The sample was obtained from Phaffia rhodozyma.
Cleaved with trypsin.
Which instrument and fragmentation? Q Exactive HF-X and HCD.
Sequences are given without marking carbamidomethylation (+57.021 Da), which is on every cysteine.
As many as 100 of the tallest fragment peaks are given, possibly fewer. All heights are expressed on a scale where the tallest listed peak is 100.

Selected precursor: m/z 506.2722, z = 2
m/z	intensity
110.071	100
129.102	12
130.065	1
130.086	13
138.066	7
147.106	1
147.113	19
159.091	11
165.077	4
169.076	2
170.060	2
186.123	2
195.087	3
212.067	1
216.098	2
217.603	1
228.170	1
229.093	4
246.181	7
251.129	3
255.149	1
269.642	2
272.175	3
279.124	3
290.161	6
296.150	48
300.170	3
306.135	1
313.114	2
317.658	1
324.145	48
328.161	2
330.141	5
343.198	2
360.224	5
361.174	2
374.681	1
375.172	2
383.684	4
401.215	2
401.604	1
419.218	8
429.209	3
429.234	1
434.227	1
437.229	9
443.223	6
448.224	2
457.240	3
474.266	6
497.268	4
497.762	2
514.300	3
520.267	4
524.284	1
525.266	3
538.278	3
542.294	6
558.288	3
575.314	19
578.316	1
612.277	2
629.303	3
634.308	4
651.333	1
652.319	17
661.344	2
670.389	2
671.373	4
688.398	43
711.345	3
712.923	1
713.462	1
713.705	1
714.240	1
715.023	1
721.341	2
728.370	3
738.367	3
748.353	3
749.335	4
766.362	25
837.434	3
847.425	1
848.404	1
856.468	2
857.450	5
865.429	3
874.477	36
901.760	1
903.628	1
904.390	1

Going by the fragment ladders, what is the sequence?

The precursor, m/z 506.2722 with charge state 2+, has neutral mass 1010.530 Da.

For the y series, read from the C-terminus and start from water plus a proton (19.018):
y1 147.113: +128.095 = K
y2 246.181: +99.068 = V
y3 360.224: +114.043 = N
y4 474.266: +114.042 = N
y5 575.314: +101.048 = T
y6 688.398: +113.084 = L/I
y7 874.477: +186.079 = W
Delta (MH+ - last y): 137.06 = H

b ladder from the N-terminus, baseline proton = 1.007:
b2 324.145: +323.138 = a gap that fits H + W (order open)
b3 437.229: +113.084 = L/I
b4 538.278: +101.049 = T
b5 652.319: +114.041 = N
b6 766.362: +114.043 = N
b7 865.429: +99.067 = V
Final b -> MH+ less water: 128.10 = K

Record: peptide HWLTNNVK, matched; mass 1010.530 Da, calculated. Note that the steps do not separate L from I.

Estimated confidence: 99%
Peak identities: 110.071 is imm H; 129.102 is y1-H2O; 130.086 is y1-NH3; 147.113 is y1; 159.091 is imm W; 216.098 is internal TN; 228.170 is y2-H2O; 229.093 is internal NN; 246.181 is y2; 269.642 is b4(2+); 272.175 is internal WL-CO; 296.150 is a2; 300.170 is internal WL; 306.135 is b2-H2O; 317.658 is b5-H2O(2+); 324.145 is b2; 328.161 is internal NNV; 330.141 is internal TNN; 343.198 is y3-NH3; 360.224 is y3; 374.681 is b6-H2O(2+); 375.172 is b6-NH3(2+); 383.684 is b6(2+); 401.215 is internal WLT; 419.218 is b3-H2O; 429.209 is internal TNNV; 437.229 is b3; 443.223 is internal LTNN; 457.240 is y4-NH3; 474.266 is y4; 497.268 is parent-H2O(2+); 497.762 is parent-NH3(2+); 520.267 is b4-H2O; 538.278 is b4; 558.288 is y5-NH3; 575.314 is y5; 634.308 is b5-H2O; 652.319 is b5; 670.389 is y6-H2O; 671.373 is y6-NH3; 688.398 is y6; 738.367 is a6; 748.353 is b6-H2O; 749.335 is b6-NH3; 766.362 is b6; 837.434 is a7; 847.425 is b7-H2O; 848.404 is b7-NH3; 856.468 is y7-H2O; 857.450 is y7-NH3; 865.429 is b7; 874.477 is y7